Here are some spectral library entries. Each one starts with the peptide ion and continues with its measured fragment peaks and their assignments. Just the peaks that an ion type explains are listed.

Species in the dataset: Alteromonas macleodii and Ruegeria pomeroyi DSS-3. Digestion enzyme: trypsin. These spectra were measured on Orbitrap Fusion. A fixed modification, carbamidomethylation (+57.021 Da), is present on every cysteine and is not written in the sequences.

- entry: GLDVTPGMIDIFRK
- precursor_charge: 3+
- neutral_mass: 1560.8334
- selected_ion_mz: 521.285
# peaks
155.081 | 32 (int PG)
171.113 | 62 (b2)
172.118 | 4 (b2 13C)
173.129 | 8 (int VT-CO)
187.108 | 66 (int DV-CO)
199.107 | 6 (int TP)
201.123 | 12 (int VT)
215.103 | 42 (int DV)
238.118 | 5 (int TPG-H2O)
256.129 | 10 (int TPG)
286.140 | 27 (b3)
298.141 | 5 (int DVT-H2O)
303.212 | 5 (y2)
316.150 | 14 (int DVT)
387.169 | 4 (int TPGM)
399.206 | 7 (int PGMI)
450.284 | 12 (y3)
461.762 | 6 (y7^2)
490.275 | 9 (y8^2)
514.232 | 14 (int PGMID)
530.286 | 4 (y9-NH3^2)
538.799 | 100 (y9^2)
563.366 | 33 (y4)
589.323 | 27 (y10^2)
678.392 | 49 (y5)
791.477 | 39 (y6)
922.518 | 18 (y7)
979.539 | 47 (y8)
1076.591 | 67 (y9)
1177.632 | 5 (y10)
END
Certainty: firm

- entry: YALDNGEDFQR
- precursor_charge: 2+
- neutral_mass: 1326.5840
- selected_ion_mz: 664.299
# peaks
157.133 | 14 (int AL-CO)
158.092 | 4 (y1-NH3)
175.119 | 29 (y1)
185.128 | 7 (int AL)
201.123 | 9 (int LD-CO)
207.113 | 100 (a2)
229.118 | 13 (int LD)
230.077 | 3 (int DN)
235.107 | 91 (b2)
286.150 | 7 (y2-NH3)
287.101 | 4 (int DNG)
300.156 | 5 (int ALD)
303.176 | 13 (y2)
343.160 | 3 (int LDN)
348.193 | 3 (b3)
433.222 | 3 (y3-NH3)
450.246 | 46 (y3)
463.219 | 5 (b4)
548.248 | 3 (y4-NH3)
565.273 | 30 (y4)
694.314 | 13 (y5)
751.336 | 42 (y6)
848.351 | 16 (y7-NH3)
865.379 | 67 (y7)
962.396 | 5 (y8-H2O)
963.380 | 17 (y8-NH3)
980.405 | 81 (y8)
1075.476 | 4 (y9-H2O)
1076.464 | 8 (y9-NH3)
1093.490 | 49 (y9)
1147.511 | 4 (y10-NH3)
1164.526 | 18 (y10)
END
Certainty: firm